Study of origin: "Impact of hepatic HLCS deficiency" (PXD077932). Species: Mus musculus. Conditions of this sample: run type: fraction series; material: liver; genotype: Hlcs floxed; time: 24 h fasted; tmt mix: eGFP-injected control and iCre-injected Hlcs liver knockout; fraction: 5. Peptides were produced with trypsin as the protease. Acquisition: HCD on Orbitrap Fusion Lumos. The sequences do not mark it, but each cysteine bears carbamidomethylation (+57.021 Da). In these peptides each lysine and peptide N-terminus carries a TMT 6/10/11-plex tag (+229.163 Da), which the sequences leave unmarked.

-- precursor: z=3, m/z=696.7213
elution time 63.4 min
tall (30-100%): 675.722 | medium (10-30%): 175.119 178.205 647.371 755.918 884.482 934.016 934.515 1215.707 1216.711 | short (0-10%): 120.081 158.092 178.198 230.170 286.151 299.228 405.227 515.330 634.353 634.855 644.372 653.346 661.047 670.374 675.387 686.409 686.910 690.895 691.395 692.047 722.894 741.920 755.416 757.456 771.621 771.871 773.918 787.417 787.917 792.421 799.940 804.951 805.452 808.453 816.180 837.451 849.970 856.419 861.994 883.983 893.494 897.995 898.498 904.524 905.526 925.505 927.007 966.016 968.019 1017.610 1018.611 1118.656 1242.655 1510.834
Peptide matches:
#1 PM[Oxidation]QDRPTLFLEVIQR (probable)
Precursor error: +1.0 ppm
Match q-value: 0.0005
Protein match: 4-hydroxyphenylpyruvate dioxygenase (Hpd, P49429)
Residues: 339-353
Taxon: Mus musculus
Order taken from the database: P1-D4, V12-I13
Peaks accounted for:
- imm. F, 120.081
- y1-NH3, 158.092
- y1, 175.119
- intact tag, 230.170
- y2-NH3, 286.151
- a1, 299.228
- y4, 515.330
- y5, 644.372
- b4-CH4SO, 653.346
- precursor-CH4SO^3, 675.387
- y11^2, 686.409
- b10^2, 722.894
- y6, 757.456
- b11^2, 787.417
- b5-NH3, 856.419
- b13-H2O^2, 884.482
- b13^2, 893.494
- y7, 904.524
- y8, 1017.610
- y9, 1118.656
- y10, 1215.707